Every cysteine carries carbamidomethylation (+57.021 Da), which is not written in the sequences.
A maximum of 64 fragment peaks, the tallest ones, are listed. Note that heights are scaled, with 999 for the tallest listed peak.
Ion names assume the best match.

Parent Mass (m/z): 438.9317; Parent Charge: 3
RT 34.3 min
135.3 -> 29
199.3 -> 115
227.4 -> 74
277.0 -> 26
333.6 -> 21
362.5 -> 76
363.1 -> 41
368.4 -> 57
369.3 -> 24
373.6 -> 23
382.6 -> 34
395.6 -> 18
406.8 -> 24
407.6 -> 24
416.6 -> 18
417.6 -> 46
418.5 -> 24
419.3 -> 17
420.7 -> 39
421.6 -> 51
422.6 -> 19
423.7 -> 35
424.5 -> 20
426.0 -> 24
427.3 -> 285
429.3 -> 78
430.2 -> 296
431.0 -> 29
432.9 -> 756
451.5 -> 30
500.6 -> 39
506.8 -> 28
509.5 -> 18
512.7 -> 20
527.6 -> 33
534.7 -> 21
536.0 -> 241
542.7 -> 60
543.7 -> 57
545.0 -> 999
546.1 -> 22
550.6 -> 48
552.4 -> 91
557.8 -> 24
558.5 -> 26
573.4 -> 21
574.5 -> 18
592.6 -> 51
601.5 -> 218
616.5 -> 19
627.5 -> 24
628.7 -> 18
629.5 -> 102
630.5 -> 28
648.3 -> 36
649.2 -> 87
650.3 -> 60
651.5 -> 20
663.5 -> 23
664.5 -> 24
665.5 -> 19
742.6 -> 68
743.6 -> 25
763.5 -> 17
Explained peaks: 451.5 y4, 552.4 y5, 545.0 y11²⁺, 601.5 y12²⁺, 227.4 b2, 763.5 b8, 432.9 b9²⁺, 536.0 y11-H2O²⁺, 199.3 a2
Proposed peptide: LIAHAGSLTNLAK[+6.0201]
Estimated confidence: 98%
Modifications: a heavy SILAC label on K13; Chemical formula: C52[13C]6H101N17O17; Calculated monoisotopic mass: 1313.7763 Da; Bond coverage: 4 of 12; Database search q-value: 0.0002; Protein: Nucleolar protein 56 (NOP56, O00567); Organism: Homo sapiens; Residues the ladder does not order: A3-L8, N10-K13

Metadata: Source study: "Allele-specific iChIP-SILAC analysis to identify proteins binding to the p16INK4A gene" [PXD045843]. The sample was taken from Homo sapiens. Sample details: strain: HCT116; material: cells; treatment: anti-FLAG immunoprecipitation (iChIP of p16INK4A locus). Protease: trypsin. Run on LTQ Orbitrap Velos, fragmented with CID. Fragment masses are of low resolution, good to about 0.5 m/z.